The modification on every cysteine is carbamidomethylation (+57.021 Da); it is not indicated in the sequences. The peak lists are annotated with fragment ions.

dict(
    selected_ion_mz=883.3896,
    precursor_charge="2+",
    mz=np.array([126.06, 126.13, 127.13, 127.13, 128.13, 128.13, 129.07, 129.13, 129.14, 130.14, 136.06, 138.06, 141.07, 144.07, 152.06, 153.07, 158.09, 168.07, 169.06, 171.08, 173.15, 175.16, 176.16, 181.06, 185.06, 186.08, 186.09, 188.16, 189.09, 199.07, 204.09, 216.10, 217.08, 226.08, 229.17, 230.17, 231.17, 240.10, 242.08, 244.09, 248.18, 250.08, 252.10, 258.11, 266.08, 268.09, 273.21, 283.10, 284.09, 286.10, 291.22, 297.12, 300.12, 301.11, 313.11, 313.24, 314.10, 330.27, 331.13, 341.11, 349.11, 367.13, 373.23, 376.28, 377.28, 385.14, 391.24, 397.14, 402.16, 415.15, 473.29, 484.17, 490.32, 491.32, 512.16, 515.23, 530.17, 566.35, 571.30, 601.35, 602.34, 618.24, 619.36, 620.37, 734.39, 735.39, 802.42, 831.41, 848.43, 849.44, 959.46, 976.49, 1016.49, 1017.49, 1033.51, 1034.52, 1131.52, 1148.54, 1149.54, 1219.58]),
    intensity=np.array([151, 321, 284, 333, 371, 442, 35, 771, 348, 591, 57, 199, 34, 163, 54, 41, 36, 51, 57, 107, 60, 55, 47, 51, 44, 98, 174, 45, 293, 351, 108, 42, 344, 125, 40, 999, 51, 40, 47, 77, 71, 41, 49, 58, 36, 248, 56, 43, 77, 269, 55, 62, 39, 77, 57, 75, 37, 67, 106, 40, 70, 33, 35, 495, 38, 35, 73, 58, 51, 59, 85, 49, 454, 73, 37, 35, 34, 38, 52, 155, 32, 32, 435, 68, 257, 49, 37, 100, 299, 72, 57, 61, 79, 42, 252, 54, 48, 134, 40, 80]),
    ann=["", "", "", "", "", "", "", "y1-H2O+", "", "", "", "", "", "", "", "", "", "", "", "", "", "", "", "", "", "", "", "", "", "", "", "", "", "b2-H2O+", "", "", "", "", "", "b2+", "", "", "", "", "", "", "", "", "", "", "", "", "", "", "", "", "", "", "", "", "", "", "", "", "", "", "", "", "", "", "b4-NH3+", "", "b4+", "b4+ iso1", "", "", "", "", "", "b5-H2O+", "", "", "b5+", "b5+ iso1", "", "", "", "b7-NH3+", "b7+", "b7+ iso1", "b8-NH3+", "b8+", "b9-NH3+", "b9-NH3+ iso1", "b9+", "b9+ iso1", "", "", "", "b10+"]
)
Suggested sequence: KN[+0.9840]MDENDQGWVNWK picked at isotope +1, strong, 85% / another sequence or form, very weak, 15%
Modifications: deamidation on N2
Formula: C76H109N21O26S
Matched intensity: 25%
Backbone bonds with an ion: 7 of 13
Protein: tRNA methyltransferase 10 homolog A (Trmt10a, Q8C1Z8)
Residues: 151-164
Protein's organism: Mus musculus
Observed mass: 1764.765 Da (M+1 peak)
Order not fixed by the main ion series: K1-N2, M3-D4, N6-D7, V11-K14

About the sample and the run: Sample: Mus musculus. Sample conditions: strain: C57BL/6J; material: pancreatic islets. MS2 resolution: low (0.5 m/z tolerance).